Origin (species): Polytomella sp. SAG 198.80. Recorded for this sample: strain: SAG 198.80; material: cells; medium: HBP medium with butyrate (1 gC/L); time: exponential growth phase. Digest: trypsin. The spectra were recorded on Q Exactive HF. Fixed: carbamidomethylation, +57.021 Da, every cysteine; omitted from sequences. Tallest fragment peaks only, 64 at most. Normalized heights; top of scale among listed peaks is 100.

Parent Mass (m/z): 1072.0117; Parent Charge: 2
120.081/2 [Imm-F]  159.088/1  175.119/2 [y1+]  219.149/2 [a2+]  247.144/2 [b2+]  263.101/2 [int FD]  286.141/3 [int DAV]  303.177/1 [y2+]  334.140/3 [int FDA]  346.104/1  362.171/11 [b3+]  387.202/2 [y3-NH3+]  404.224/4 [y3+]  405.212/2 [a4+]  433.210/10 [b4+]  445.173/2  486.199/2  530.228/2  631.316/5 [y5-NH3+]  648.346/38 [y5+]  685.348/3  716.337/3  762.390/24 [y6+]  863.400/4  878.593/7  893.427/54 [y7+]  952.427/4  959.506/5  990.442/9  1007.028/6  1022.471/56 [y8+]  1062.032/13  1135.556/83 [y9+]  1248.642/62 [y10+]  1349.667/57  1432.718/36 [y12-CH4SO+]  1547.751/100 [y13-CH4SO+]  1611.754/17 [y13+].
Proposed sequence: VFDAVDM[Oxidation]TLLEMNPFTQR (99%)
PTMs: oxidation on M7
Formula: C94H147N23O30S2
Monoisotopic mass: 2142.0126 Da
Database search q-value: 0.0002
Observed mass: 2142.009 Da
Order taken from the database: V1-F2, D6-T8, P14-F15